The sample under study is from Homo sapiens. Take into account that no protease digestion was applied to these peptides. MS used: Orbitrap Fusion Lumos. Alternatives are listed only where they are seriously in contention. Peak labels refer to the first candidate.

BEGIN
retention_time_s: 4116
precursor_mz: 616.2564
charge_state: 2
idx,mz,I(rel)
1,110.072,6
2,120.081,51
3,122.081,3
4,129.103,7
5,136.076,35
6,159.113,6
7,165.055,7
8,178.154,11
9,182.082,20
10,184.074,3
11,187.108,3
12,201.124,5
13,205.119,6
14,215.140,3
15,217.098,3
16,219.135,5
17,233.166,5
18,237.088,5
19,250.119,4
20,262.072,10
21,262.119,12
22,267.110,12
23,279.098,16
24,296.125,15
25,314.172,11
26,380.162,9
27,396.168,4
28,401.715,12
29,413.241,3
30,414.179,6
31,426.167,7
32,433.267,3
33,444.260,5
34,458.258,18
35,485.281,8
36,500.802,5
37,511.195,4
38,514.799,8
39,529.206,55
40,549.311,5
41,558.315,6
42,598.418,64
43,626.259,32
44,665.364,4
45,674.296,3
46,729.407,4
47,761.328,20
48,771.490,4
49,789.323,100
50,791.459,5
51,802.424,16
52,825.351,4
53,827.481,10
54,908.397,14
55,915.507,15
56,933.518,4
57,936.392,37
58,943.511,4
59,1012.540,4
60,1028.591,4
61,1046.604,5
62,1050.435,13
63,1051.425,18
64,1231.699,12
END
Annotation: imm. H at 110.072 | imm. F at 120.081 | imm. Y at 136.076 | y1 at 182.082 | internal FN at 262.119 | b2 at 267.110 | y2-17 at 279.098 | y2 at 296.125 | b3-18 at 396.168 | b3 at 414.179 | y3-17 at 426.167 | b4-18 at 511.195 | b4 at 529.206 | b5 at 626.259 | a6 at 761.328 | b6 at 789.323 | a7 at 908.397 | b7 at 936.392 | b8 at 1050.435
Candidate: HEFDPYFNY
Probability: 99%
Next best: none close
Chemical formula: C60H70N12O17
Error: +0.0 ppm
Share of listed intensity explained: 56%
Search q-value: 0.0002
Precursor neutral mass: 1230.498 Da
Residues whose order the peaks leave open: H1-E2